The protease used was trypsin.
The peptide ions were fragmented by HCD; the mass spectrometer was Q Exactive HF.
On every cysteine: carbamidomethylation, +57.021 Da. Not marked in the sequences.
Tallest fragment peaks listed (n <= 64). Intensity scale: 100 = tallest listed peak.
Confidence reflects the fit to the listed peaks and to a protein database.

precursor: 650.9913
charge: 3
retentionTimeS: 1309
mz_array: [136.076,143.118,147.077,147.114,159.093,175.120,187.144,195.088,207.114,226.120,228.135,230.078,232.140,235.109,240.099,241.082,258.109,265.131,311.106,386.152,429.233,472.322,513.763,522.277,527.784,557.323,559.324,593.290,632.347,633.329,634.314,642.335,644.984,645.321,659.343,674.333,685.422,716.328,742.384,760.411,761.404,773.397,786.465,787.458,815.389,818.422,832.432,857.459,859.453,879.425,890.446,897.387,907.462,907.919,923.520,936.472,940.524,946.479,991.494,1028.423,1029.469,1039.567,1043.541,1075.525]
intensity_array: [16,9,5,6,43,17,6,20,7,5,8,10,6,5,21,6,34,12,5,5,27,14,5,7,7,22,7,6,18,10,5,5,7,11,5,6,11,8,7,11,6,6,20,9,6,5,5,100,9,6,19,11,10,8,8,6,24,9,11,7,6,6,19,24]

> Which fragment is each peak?
y1 +R at 175.120, y4 +PWV at 557.323, y5 +K at 685.422, y6 +T at 786.465, y7 +H at 923.520, y8++ +M at 527.784, y13++ at 742.384, b2 +HG at 195.088, b9 at 897.387, b10 +M at 1028.423, y10-NH3++ at 633.329, prec-H2O+++ at 644.984, prec-NH3+++ at 645.321, imm W at 159.093

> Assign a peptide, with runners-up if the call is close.
HGSWGSGLDMHTKPWVR
Conf.: very strong